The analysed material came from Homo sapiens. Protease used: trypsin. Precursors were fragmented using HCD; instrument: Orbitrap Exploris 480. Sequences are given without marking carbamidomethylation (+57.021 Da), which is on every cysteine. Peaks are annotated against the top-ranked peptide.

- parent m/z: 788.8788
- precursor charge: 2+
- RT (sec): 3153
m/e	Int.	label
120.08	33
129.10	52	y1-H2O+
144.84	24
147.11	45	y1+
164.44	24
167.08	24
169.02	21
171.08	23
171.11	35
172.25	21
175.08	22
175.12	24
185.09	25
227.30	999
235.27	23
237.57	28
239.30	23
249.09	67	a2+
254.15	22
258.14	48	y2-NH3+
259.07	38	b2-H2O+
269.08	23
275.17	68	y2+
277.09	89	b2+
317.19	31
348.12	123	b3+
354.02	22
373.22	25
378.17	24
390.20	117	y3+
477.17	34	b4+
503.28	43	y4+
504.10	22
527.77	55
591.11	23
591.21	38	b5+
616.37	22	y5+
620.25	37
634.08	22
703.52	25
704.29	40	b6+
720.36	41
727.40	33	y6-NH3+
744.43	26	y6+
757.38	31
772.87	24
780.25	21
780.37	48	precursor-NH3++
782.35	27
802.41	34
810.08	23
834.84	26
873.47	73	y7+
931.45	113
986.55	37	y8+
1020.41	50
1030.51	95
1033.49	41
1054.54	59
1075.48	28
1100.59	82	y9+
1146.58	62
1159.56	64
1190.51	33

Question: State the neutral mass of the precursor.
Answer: 1575.743 Da; that is (m/z − 1.00728) times 2.

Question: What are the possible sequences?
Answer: M(ox)EAENLEQLIDQK, probability 99%

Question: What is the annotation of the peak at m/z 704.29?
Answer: Identity of m/z 704.29: b6+ - the first 6 residues (MEAENL), charge 1+.